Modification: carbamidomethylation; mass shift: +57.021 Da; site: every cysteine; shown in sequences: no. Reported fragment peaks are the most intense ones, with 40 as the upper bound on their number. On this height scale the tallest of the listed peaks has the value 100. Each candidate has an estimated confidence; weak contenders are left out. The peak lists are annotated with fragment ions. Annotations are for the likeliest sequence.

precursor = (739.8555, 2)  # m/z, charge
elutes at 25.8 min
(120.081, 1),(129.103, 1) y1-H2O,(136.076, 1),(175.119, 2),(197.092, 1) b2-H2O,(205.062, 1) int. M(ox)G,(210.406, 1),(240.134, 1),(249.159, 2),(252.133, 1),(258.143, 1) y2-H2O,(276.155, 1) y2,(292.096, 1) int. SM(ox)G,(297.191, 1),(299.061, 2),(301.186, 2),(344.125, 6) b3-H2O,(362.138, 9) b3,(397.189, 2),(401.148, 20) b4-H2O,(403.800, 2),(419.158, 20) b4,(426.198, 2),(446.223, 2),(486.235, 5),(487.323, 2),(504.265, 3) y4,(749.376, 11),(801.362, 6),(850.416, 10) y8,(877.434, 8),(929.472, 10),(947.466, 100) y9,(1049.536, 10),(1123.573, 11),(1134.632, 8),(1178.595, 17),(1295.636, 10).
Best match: (fo)-VSM(ox)GLPTTGSVEEK
How sure: 90%
PTMs: formylation on the N-terminus and oxidation on M3; Elemental formula: C61H103N15O25S; Mass error: -0.4 ppm; Matched intensity: 59%; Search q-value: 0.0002; From protein: CR057 protein (CHLRE_03g172300v5, Q84X74); Residues: 336-349; Taxon: Chlamydomonas reinhardtii; Observed mass: 1477.696 Da

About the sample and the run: Sample: Chlamydomonas reinhardtii. Sample conditions: material: cells, membrane-enriched pellet; treatment: control (UV-B blocked); time: 16 h; medium: High Salt Medium. The proteins had been digested by trypsin. These spectra were measured on Q Exactive HF.